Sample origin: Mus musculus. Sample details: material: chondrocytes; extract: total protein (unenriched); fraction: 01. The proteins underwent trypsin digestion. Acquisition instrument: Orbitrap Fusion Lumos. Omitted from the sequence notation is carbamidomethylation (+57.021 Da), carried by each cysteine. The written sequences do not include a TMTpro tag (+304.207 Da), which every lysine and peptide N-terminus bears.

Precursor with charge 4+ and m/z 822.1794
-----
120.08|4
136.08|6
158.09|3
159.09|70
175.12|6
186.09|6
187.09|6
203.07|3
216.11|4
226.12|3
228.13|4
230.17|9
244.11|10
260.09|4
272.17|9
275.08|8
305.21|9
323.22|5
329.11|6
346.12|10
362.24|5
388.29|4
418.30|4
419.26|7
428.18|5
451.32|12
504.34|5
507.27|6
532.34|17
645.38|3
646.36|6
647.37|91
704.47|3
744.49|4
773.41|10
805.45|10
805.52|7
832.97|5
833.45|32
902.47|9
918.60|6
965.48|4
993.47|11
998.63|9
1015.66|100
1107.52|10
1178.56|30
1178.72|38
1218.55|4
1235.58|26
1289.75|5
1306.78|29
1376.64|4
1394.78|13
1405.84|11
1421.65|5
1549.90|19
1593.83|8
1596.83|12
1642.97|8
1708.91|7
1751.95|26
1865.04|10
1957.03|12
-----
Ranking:
  GGLDWCNAGWLSDGSVQYPITKPR (0.99)
Precursor error: -0.4 ppm
Explained intensity: 82%
Source protein: Hyaluronan and proteoglycan link protein 1 (Hapln1, Q9QUP5)
Protein positions: 202-225
Protein's organism: Mus musculus
Neutral mass: 3284.688 Da
Order taken from the database: G14-S15
Ions assigned: 175.12: y1 | 272.17: y2 | 704.47: y3 | 805.52: y4 | 918.60: y5 | 1015.66: y6 | 1178.72: y7 | 1306.78: y8 | 1405.84: y9 | 1549.90: y11 | 832.97: y12 2+ | 1751.95: y13 | 1865.04: y14 | 362.24: b1 | 419.26: b2 | 532.34: b3 | 647.37: b4 | 833.45: b5 | 993.47: b6 | 1107.52: b7 | 1178.56: b8 | 1235.58: b9 | 1421.65: b10 | 158.09: y1-NH3 | 998.63: y6-NH3 | 1289.75: y8-NH3 | 645.38: y8-NH3 2+ | 1218.55: b9-NH3 | 504.34: a3 | 805.45: a5 | 965.48: a6 | 186.09: internal-NA | 203.07: internal-SD | 216.11: internal-GW-CO | 228.13: internal-VQ | 244.11: internal-GW | 260.09: internal-SDG | 275.08: internal-CN | 346.12: internal-CNA | 744.49: internal-PITK | 136.08: imm Y | 159.09: imm W | 305.21: tag ion